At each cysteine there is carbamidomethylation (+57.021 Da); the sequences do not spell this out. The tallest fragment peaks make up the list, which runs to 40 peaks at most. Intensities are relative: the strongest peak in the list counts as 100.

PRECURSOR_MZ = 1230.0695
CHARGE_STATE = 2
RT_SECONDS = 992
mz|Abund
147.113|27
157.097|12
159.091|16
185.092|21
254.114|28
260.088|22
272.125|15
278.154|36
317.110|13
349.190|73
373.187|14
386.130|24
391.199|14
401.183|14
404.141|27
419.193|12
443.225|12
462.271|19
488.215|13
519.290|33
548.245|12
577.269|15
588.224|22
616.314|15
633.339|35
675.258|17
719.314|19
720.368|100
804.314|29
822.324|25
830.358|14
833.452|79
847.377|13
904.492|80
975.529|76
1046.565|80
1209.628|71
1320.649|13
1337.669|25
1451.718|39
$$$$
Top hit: SGSGDPSSFWNQYAAALSNGLAMK
ID confidence: near certain
Modifications: none
Calculated mass: 2458.1223 Da
Mass error: +0.9 ppm
Backbone bonds with an ion: 17 of 23
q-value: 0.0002
Assigned peaks: {"147.113": "y1", "278.154": "y2", "349.190": "y3", "462.271": "y4", "519.290": "y5", "633.339": "y6", "720.368": "y7", "833.452": "y8", "904.492": "y9", "975.529": "y10", "1046.565": "y11", "1209.628": "y12", "1451.718": "y14", "404.141": "b5", "588.224": "b7", "675.258": "b8", "822.324": "b9", "616.314": "y6-NH3", "1320.649": "y13-NH3", "386.130": "b5-H2O", "804.314": "b9-H2O", "157.097": "internal PS-CO", "185.092": "internal PS", "254.114": "internal PSS-H2O", "260.088": "internal SGD", "272.125": "internal PSS", "317.110": "internal GSGD", "419.193": "internal PSSF", "719.314": "internal PSSFWN", "159.091": "imm(W)"}

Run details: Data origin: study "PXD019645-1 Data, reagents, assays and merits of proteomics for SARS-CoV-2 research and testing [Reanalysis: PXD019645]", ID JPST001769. The digestion used trypsin. Data acquired on Orbitrap Fusion Lumos.